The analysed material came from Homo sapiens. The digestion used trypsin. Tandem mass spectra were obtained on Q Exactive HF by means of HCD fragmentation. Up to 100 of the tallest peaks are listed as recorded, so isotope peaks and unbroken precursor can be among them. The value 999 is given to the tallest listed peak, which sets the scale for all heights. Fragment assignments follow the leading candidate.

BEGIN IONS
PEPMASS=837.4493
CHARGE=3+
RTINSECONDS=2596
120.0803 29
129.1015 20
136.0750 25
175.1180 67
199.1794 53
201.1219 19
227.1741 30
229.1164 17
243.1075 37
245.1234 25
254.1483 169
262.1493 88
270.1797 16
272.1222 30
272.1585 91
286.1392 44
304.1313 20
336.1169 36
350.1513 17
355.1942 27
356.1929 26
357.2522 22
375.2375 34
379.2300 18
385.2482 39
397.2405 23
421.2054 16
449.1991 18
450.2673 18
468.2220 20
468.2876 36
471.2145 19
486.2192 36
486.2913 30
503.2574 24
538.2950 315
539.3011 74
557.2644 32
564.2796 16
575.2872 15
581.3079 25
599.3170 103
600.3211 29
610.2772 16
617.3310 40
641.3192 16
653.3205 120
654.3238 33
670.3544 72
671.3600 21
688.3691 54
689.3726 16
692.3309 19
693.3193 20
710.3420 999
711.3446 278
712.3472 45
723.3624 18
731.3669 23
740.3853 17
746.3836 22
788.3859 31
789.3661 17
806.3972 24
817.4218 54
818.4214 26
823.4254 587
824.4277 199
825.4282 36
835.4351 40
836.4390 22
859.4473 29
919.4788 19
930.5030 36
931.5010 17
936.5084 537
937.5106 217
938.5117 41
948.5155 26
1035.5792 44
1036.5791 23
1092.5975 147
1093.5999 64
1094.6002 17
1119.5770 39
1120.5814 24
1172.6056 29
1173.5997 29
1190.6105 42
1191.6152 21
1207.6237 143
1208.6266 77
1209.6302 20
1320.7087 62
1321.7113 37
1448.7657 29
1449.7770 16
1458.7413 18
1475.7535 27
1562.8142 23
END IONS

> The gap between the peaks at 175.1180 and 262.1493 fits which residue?
The spacing of 87.0313 matches serine (S), whose residue mass is 87.0320.

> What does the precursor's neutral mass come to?
2509.326 Da, obtained as 3 × (m/z − 1.00728).

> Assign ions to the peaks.
710.3420 [y6], 823.4254 [y7], 936.5084 [y8], 538.2950 [y4], 711.3446 [y6 13C], 937.5106 [y8 13C], 824.4277 [y7 13C], 254.1483 [b3-H2O], 1092.5975 [y10], 1207.6237 [y11], 653.3205 [y5], 599.3170 [b6-H2O], 272.1585 [b3], 262.1493 [y2], 1208.6266 [y11 13C], 539.3011 [y4 13C], 670.3544 [b7-H2O], 175.1180 [y1], 1093.5999 [y10 13C], 1320.7087 [y12], 688.3691 [b7], 817.4218 [b8-H2O], 199.1794 [internal LL-CO], 712.3472 [y6 13C2], 286.1392 [internal LDG], 1035.5792 [y9], 1190.6105 [b12], 938.5117 [y8 13C2], 617.3310 [b6], 835.4351 [b8], 1119.5770 [b11], 1321.7113 [y12 13C], 243.1075 [internal NGA], 930.5030 [b9-H2O], 825.4282 [y7 13C2], 336.1169 [internal GDY], 375.2375 [y3], 654.3238 [y5 13C], 272.1222 [internal DGV], 227.1741 [internal LL], 486.2913 [b5], 1172.6056 [b12-H2O], 1173.5997 [b12-H2O 13C], 1448.7657 [y14], 120.0803 [Imm-F], 600.3211 [b6-H2O 13C], 1475.7535 [b15], 356.1929 [internal LNGA], 818.4214 [b8-H2O 13C], 948.5155 [b9], 245.1234 [y2-NH3], 136.0750 [Imm-Y], 806.3972 [y7-NH3], 1120.5814 [b11 13C], 1562.8142 [y15], 1036.5791 [y9 13C], 836.4390 [b8 13C], 1191.6152 [b12 13C], 671.3600 [b7-H2O 13C], 1209.6302 [y11 13C2], 304.1313 [internal TMA], 693.3193 [y6-NH3], 919.4788 [y8-NH3], 692.3309 [y6-H2O], 201.1219 [internal SL], 449.1991 [internal LGDY], 229.1164 [internal LD], 931.5010 [b9-H2O 13C], 1094.6002 [y10 13C2], 350.1513 [internal MAF], 1449.7770 [y14 13C], 270.1797 [internal GVI], 689.3726 [b7 13C]

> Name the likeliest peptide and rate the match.
ASLLTMAFLNGALDGVILGDYLSR, near certain, 99%

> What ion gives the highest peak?
m/z 710.3420 is identified as y6, representing the last 6 residues (GDYLSR), charge 1+.

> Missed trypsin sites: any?
Zero.

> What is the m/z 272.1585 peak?
m/z 272.1585 is b3: the first 3 residues (ASL), charge 1+.